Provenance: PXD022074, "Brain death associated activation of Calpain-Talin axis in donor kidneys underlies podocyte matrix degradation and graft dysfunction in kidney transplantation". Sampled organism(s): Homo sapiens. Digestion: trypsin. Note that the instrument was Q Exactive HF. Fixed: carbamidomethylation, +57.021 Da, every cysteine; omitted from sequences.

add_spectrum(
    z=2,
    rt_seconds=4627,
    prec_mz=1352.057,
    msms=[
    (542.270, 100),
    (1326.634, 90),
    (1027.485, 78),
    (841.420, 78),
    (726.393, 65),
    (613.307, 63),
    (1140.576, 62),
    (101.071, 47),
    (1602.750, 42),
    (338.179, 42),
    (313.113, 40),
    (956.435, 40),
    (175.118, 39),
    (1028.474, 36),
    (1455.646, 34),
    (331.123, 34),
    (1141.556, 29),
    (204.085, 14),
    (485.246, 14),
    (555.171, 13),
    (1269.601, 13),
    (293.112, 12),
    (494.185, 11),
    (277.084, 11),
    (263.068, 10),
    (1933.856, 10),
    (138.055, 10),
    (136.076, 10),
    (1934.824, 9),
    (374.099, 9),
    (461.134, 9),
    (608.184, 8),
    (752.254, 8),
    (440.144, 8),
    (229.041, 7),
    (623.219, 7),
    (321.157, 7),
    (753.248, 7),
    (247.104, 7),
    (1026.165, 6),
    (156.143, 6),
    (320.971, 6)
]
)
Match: DSQYEM(ox)DSEFEGELADDLAGFYR
Match confidence: high
PTMs: oxidation on M6
Formula: C116H163N27O46S
Calculated mass: 2702.0966 Da
Intensity explained: 83%
Bonds covered: 17 of 22
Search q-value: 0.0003
Organism: Homo sapiens
Precursor neutral mass: 2702.099 Da
Stretches of unproven order: D1-Q3, D7-E9, F10-E11
Fragment annotation: 101.07 (Imm-Q), 136.08 (Imm-Y), 175.12 (y1+), 263.07 (int M(ox)D), 277.08 (int EM(ox)), 293.11 (int YE), 313.11 (b3-H2O+), 321.16 (y2-NH3+), 331.12 (b3+), 338.18 (y2+), 440.14 (int YEM(ox)), 485.25 (y3+), 494.19 (b4+), 542.27 (y4+), 555.17 (int YEM(ox)D), 613.31 (y5+), 623.22 (b5+), 726.39 (y6+), 752.25 (b6-H2O+), 753.25 (b6-NH3+), 841.42 (y7+), 956.44 (y8+), 1027.49 (y9+), 1140.58 (y10+), 1269.60 (y11+), 1326.63 (y12+), 1602.75 (y14+), 1933.86 (y17+)